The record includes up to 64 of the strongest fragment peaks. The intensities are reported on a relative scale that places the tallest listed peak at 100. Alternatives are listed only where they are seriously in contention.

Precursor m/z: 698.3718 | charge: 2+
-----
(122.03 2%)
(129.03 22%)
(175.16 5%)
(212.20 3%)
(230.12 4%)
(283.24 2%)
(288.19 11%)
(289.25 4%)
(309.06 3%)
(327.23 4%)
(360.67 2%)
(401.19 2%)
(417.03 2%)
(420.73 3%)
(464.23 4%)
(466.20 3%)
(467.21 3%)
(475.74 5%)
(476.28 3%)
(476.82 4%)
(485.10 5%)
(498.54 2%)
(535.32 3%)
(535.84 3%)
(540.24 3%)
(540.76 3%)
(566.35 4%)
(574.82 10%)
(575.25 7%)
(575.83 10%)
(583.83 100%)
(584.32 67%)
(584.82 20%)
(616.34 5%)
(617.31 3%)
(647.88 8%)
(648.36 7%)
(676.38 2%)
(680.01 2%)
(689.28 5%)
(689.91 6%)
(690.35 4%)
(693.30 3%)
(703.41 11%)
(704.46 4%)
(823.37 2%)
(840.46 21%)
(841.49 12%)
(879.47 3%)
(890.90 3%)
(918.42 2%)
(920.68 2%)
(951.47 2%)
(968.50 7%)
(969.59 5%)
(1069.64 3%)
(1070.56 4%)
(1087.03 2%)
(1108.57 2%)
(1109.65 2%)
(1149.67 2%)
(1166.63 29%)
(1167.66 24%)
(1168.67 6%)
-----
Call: TKPTQHSAQELR (confident)
Precursor mass error: +1.7 ppm
Cleavages seen: 9 of 11
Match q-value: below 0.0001
Source protein: CTP synthase (pyrG, A9A2A4)
Location: 190-201
Taxon: Nitrosopumilus maritimus
Order not shown by the fragments: A8-E10
Peak identities: 175.16 = y1; 288.19 = y2; 616.34 = y5; 703.41 = y6; 840.46 = y7; 420.73 = y7^2; 968.50 = y8; 1069.64 = y9; 535.32 = y9^2; 1166.63 = y10; 583.83 = y10^2; 647.88 = y11^2; 230.12 = b2; 327.23 = b3; 693.30 = b6; 1108.57 = b10; 1149.67 = y10-NH3; 574.82 = y10-H2O^2; 212.20 = b2-H2O; 676.38 = b6-NH3; 617.31 = y5 isotope; 704.46 = y6 isotope; 841.49 = y7 isotope; 969.59 = y8 isotope; 1167.66 = y10 isotope

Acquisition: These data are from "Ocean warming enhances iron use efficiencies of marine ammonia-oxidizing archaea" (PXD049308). Biological source: Nitrosopumilus maritimus SCM1. Sample details: strain: SCM1; material: whole cells; medium: trace metal clean medium with 1 mM ammonia. The protease used was trypsin. The instrument was Orbitrap Fusion. Fragment masses are of low resolution, good to about 0.5 m/z.